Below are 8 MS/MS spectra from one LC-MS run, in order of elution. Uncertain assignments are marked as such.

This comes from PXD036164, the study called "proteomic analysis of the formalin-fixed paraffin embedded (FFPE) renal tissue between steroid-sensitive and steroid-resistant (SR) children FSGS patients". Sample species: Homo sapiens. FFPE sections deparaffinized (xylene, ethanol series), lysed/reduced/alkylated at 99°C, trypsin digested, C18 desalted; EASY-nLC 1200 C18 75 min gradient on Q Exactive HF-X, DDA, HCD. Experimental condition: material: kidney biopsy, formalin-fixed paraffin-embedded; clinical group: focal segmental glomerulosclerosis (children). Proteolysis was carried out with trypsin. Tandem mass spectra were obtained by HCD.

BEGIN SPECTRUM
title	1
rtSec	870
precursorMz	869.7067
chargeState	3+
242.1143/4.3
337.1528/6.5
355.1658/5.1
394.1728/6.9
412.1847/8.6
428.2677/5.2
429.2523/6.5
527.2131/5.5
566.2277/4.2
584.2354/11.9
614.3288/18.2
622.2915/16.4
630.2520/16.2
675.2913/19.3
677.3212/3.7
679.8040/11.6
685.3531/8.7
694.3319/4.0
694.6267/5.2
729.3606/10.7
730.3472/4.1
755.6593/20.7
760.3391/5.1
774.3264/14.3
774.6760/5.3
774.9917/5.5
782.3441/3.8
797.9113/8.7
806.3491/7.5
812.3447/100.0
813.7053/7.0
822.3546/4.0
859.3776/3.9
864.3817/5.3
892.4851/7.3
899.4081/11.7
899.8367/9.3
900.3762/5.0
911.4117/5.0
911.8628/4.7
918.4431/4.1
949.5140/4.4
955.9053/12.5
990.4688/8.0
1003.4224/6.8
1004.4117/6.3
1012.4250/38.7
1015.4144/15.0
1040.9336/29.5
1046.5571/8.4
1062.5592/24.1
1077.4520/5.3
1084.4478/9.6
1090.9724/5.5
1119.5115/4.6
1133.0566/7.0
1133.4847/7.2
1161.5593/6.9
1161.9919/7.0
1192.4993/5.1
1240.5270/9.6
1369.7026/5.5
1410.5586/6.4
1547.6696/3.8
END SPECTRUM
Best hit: GDP(ox)GPSGP(ox)P(ox)GPP(ox)GDDGERGDDGEVGPR
Estimated probability: 0.35
Alternative assignments: none in contention
Peak assignments: 242.1143 -> int GPS, 355.1658 -> int P(ox)GPS, 412.1847 -> int P(ox)GPSG, 428.2677 -> y4, 527.2131 -> b6, 566.2277 -> b7-H2O, 584.2354 -> b7, 614.3288 -> y6, 622.2915 -> y12²⁺, 679.8040 -> y13²⁺, 729.3606 -> y7, 774.6760 -> y24³⁺, 822.3546 -> y16²⁺, 955.9053 -> y19²⁺, 1003.4224 -> y20-H2O²⁺, 1012.4250 -> y20²⁺, 1077.4520 -> b12

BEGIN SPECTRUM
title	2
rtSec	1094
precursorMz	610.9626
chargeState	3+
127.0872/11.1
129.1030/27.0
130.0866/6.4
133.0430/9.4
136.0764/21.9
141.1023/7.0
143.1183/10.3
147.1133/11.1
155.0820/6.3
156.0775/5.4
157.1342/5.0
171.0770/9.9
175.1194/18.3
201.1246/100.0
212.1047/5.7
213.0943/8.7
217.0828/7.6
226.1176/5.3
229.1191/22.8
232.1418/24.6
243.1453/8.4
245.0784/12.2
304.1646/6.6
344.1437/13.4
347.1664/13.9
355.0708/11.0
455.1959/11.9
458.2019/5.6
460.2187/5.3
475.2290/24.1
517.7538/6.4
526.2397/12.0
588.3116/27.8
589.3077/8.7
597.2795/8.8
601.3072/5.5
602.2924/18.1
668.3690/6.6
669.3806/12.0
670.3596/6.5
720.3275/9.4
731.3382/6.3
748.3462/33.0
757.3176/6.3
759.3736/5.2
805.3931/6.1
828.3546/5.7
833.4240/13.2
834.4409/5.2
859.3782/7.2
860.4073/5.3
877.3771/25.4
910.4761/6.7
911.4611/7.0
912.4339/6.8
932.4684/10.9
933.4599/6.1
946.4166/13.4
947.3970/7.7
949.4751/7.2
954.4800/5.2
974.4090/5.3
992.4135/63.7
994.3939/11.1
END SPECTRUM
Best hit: KEGGQYGLVAAC(cam)AAGGQGH
Estimated probability: 0.90
Alternative assignments: none in contention
Peak assignments: 133.0430 -> C(cam) immonium, 136.0764 -> Y immonium, 156.0775 -> y1, 213.0943 -> y2, 455.1959 -> y5, 526.2397 -> y6, 597.2795 -> y7, 720.3275 -> b7, 757.3176 -> y8, 828.3546 -> y9, 833.4240 -> b8, 932.4684 -> b9

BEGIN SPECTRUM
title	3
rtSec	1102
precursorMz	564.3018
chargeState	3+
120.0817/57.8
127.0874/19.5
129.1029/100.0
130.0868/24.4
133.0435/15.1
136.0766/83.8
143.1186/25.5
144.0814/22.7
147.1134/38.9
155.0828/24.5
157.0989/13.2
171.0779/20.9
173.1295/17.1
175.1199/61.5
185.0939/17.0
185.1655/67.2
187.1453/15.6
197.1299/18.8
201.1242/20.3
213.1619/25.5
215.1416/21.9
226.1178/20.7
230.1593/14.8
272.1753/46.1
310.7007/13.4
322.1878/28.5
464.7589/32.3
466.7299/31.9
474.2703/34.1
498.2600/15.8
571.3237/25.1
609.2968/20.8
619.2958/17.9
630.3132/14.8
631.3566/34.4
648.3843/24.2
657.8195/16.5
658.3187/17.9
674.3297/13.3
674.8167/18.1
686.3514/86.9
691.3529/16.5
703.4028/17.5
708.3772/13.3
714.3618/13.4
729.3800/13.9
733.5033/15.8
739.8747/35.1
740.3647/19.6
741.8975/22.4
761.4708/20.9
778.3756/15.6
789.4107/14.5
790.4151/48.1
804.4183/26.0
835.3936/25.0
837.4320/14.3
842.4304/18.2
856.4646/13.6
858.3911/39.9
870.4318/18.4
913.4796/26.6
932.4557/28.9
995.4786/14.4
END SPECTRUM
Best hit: IVLQNGAHEVFNH(cam)R
Estimated probability: 0.70
Alternative assignments: none in contention
Peak assignments: 120.0817 -> F immonium, 175.1199 -> y1, 185.1655 -> a2, 213.1619 -> b2, 619.2958 -> y10²⁺, 630.3132 -> y4, 674.3297 -> y11-H2O²⁺, 674.8167 -> y11-NH3²⁺, 729.3800 -> y5, 739.8747 -> y12²⁺, 789.4107 -> y13²⁺, 995.4786 -> y7

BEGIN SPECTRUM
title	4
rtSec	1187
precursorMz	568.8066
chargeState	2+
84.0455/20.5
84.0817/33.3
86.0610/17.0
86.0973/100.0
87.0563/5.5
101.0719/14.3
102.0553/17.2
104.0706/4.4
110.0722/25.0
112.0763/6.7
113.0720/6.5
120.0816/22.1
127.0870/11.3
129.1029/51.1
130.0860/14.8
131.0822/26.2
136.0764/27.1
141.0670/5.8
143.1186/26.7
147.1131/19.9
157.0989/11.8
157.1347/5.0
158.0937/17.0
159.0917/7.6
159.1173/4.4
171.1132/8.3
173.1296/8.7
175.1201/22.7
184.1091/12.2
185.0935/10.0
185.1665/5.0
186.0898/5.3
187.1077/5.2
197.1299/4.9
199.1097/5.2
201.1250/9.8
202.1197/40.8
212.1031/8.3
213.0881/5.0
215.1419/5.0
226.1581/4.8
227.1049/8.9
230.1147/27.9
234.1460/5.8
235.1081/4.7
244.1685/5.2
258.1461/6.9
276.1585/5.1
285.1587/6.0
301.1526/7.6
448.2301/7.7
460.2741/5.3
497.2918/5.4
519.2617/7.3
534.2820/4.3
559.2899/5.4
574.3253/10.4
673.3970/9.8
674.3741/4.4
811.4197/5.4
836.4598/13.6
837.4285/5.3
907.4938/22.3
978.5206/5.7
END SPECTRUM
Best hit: (cam)-TAAYVNAIEK
Estimated probability: 0.80
Alternative assignments: none in contention
Peak assignments: 84.0455 -> E-H2O immonium, 84.0817 -> K-NH3 immonium, 86.0973 -> L/I immonium, 87.0563 -> N immonium, 102.0553 -> E immonium, 129.1029 -> y1-H2O, 130.0860 -> y1-NH3, 131.0822 -> a1, 136.0764 -> Y immonium, 147.1131 -> y1, 158.0937 -> int NA-CO, 186.0898 -> int NA, 202.1197 -> a2, 212.1031 -> b2-H2O, 230.1147 -> b2, 235.1081 -> int AY, 258.1461 -> y2-H2O, 276.1585 -> y2, 285.1587 -> int VNA, 301.1526 -> b3, 460.2741 -> y4, 574.3253 -> y5, 673.3970 -> y6, 836.4598 -> y7, 907.4938 -> y8, 978.5206 -> y9

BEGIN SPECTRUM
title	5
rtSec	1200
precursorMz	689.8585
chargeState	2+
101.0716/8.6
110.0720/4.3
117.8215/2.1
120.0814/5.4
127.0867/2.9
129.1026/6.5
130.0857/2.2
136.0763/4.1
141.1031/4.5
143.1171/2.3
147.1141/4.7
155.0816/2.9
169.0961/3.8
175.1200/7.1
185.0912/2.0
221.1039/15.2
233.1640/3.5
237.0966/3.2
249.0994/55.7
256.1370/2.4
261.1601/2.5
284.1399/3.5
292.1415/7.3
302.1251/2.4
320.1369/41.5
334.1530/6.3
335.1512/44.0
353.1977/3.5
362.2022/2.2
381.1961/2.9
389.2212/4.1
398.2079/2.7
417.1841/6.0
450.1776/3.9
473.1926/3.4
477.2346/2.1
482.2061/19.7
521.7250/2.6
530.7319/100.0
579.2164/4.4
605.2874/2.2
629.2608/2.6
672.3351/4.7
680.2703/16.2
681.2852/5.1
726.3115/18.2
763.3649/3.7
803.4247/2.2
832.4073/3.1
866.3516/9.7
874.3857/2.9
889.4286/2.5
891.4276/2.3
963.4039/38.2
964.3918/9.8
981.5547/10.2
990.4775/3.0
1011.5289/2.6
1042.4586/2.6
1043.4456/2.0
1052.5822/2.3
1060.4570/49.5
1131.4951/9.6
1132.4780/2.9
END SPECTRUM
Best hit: LFQVQGTGAN(deam)NTK
Estimated probability: 0.50
Alternative assignments: none in contention
Peak assignments: 101.0716 -> Q immonium, 120.0814 -> F immonium, 129.1026 -> y1-H2O, 130.0857 -> y1-NH3, 147.1141 -> y1, 233.1640 -> a2, 261.1601 -> b2, 362.2022 -> y3, 389.2212 -> b3, 477.2346 -> y4, 605.2874 -> y6, 763.3649 -> y8, 874.3857 -> y9-NH3, 891.4276 -> y9, 990.4775 -> y10

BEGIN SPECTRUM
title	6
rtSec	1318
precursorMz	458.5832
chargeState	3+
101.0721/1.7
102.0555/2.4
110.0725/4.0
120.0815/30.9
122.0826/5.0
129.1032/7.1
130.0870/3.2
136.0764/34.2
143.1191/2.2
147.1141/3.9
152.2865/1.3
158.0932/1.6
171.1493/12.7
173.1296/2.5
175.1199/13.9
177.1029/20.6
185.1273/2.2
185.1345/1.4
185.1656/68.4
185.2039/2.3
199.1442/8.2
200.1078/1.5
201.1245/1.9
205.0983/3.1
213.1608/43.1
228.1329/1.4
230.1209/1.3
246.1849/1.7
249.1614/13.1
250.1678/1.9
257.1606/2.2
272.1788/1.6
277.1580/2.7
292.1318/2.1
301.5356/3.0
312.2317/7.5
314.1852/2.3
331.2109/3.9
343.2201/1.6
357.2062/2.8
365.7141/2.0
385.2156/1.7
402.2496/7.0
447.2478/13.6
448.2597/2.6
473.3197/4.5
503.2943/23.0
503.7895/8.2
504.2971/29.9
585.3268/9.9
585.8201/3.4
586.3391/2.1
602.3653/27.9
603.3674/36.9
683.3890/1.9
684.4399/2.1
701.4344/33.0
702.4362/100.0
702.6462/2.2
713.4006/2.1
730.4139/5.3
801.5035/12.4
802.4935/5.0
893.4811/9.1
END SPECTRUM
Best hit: GFYIYQEGVK(me)R
Estimated probability: 0.85
Alternative assignments: none in contention
Peak assignments: 101.0721 -> Q immonium, 102.0555 -> E immonium, 120.0815 -> F immonium, 136.0764 -> Y immonium, 158.0932 -> y1-NH3, 175.1199 -> y1, 177.1029 -> a2, 205.0983 -> b2, 357.2062 -> y6-NH3²⁺, 365.7141 -> y6²⁺, 447.2478 -> y7²⁺, 473.3197 -> y4, 503.7895 -> y8²⁺, 585.3268 -> y9²⁺, 602.3653 -> y5, 713.4006 -> y6-NH3, 730.4139 -> y6, 893.4811 -> y7

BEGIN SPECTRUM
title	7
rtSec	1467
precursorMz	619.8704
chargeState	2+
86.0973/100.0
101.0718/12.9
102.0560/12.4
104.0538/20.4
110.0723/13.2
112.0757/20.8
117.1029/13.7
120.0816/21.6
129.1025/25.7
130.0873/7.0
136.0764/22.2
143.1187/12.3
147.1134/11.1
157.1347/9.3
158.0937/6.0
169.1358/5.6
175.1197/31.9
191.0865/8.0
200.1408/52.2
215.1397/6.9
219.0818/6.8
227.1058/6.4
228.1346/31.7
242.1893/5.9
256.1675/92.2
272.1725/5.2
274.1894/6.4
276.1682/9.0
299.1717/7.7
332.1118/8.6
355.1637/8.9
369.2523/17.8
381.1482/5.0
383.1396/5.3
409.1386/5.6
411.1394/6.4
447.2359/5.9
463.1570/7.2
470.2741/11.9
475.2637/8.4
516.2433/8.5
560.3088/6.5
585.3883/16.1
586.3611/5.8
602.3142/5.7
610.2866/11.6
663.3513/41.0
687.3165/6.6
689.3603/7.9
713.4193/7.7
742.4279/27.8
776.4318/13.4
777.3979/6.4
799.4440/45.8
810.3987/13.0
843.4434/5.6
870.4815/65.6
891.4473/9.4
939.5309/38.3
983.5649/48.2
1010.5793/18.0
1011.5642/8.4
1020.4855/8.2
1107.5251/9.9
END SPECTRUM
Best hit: (fo)-VKIAGPGLGSGVR
Estimated probability: 0.50
Alternative assignments: VK(fo)IAGPGLGSGVR (prob. 0.35)
The doubt is over which residue is modified.
Peak assignments, taking the likeliest candidate: 86.0973 -> L/I immonium, 158.0937 -> y1-NH3, 175.1197 -> y1, 228.1346 -> int GLG, 242.1893 -> int KI, 256.1675 -> b2, 274.1894 -> y2, 369.2523 -> b3, 475.2637 -> y5, 742.4279 -> y8, 799.4440 -> y9, 870.4815 -> y10, 983.5649 -> y11

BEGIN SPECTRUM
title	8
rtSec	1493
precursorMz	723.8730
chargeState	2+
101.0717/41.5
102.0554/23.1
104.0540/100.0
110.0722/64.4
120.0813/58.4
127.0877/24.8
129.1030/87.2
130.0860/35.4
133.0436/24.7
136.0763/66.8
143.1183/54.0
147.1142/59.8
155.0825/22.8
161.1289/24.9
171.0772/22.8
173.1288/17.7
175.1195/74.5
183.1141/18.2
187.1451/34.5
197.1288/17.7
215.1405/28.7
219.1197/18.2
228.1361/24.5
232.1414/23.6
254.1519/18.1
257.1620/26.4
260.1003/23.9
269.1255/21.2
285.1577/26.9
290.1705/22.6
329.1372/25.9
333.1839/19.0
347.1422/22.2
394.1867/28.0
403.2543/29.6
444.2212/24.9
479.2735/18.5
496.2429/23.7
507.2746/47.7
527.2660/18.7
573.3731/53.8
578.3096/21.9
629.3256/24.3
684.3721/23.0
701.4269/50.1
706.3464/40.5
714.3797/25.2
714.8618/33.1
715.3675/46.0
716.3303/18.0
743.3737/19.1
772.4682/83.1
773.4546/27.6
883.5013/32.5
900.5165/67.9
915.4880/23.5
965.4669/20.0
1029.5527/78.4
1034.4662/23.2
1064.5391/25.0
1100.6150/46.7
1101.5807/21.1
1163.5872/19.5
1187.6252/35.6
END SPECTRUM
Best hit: AGMSAEQAQGLLE(me)K
Estimated probability: 0.80
Alternative assignments: AGMSAEQAQGLLEK(me) (prob. 0.05)
The doubt is over which residue is modified.
Peak assignments, taking the likeliest candidate: 101.0717 -> a2, 102.0554 -> E immonium, 104.0540 -> M immonium, 129.1030 -> y1-H2O, 130.0860 -> y1-NH3, 147.1142 -> y1, 290.1705 -> y2, 347.1422 -> b4, 403.2543 -> y3, 573.3731 -> y5, 701.4269 -> y6, 714.8618 -> prec-H2O²⁺, 715.3675 -> prec-NH3²⁺, 772.4682 -> y7, 883.5013 -> y8-NH3, 900.5165 -> y8, 1029.5527 -> y9, 1100.6150 -> y10, 1187.6252 -> y11